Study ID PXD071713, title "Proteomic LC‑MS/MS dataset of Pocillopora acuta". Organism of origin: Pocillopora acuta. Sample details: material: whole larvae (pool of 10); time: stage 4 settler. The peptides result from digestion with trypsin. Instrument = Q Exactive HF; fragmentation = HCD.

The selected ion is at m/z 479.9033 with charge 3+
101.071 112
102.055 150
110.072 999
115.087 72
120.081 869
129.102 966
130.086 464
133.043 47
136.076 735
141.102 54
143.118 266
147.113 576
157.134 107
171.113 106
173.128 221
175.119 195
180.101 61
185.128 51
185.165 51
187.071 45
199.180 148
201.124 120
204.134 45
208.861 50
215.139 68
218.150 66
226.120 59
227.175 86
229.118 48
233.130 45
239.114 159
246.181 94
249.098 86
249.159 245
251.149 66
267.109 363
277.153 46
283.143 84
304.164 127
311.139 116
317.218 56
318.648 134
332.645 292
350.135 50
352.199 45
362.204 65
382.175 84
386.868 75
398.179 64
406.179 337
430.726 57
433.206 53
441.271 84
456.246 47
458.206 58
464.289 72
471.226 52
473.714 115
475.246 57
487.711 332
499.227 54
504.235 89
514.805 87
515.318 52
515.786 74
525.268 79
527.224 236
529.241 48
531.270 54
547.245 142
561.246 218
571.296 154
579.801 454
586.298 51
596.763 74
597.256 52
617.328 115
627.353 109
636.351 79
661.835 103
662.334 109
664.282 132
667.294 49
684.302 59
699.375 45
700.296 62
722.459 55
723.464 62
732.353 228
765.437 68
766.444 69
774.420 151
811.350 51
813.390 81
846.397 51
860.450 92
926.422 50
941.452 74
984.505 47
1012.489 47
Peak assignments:
* 110.072 = H immonium
* 129.102 = y1-H2O
* 120.081 = F immonium
* 136.076 = Y immonium
* 147.113 = y1
* 130.086 = y1-NH3
* 267.109 = b2
* 406.179 = b6++
* 487.711 = b7++
* 332.645 = b5++
* 143.118 = internal-AV-CO
* 527.224 = b4
* 561.246 = b8++
* 239.114 = a2
* 774.420 = y6
* 102.055 = E immonium
* 664.282 = b5
* 311.139 = internal-FY
* 627.353 = y5
* 171.113 = internal-AV
* 246.181 = y2
* 249.098 = b2-H2O
* 283.143 = internal-FY-CO
* 382.175 = internal-YFA
* 596.763 = b9++
* 464.289 = y4
* 398.179 = internal-PYH
* 458.206 = internal-FYF
* 317.218 = y3
* 499.227 = a4
* 811.350 = b6
* 586.298 = y9++
* 529.241 = internal-FYFA
* 456.246 = y7++
Hits:
1) HEPYHFYFAVK: confident
Chemical formula: C72H92N16O16 | Cleavages seen: 8 of 10 | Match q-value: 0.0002
Probably co-isolated: LYEGLKDLAEER [z=3] - y1 175.119, b2 277.153, y2 304.164, y3 433.206, y5 617.328, y6 732.353, y7 860.450